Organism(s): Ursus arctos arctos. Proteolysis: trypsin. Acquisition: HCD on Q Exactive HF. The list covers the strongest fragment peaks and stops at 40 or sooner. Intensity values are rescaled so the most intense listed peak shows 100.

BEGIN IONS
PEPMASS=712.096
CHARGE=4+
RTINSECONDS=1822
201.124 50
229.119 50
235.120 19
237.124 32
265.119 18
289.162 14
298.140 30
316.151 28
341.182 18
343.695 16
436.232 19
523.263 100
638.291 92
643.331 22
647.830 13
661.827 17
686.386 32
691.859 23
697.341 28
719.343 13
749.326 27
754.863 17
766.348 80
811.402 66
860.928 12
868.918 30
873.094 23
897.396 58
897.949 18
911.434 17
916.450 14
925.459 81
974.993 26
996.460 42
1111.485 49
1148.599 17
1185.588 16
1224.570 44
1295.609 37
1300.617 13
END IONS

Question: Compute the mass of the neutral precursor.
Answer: In daltons, 2844.355, from (m/z − 1.00728) × 4.

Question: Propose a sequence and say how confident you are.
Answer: IDSLLENDRQQTHALDVMQDSFNR [firm, 99%]

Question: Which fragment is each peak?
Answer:
201.124	a(2)+
229.119	b(2)+
289.162	y(2)+
298.140	b(3)-H2O+
316.151	b(3)+
436.232	y(3)+
523.263	y(4)+
638.291	y(5)+
647.830	b(11)-H2O++
749.326	y(6)-NH3+
766.348	y(6)+
811.402	b(14)++
873.094	y(22)+++
897.396	y(7)+
911.434	y(23)+++
916.450	b(16)-H2O++
925.459	b(16)++
974.993	b(17)++
996.460	y(8)+
1111.485	y(9)+
1224.570	y(10)+
1295.609	y(11)+
1300.617	y(22)-NH3++

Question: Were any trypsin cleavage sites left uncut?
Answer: It contains 1, located after R9.

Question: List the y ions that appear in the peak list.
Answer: y2, y3, y4, y5, y6, y7, y8, y9, y10, y11, y22 and y23.

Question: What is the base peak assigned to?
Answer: m/z 523.263 is assigned as y(4)+, that is, the last 4 residues (SFNR), charge 1+.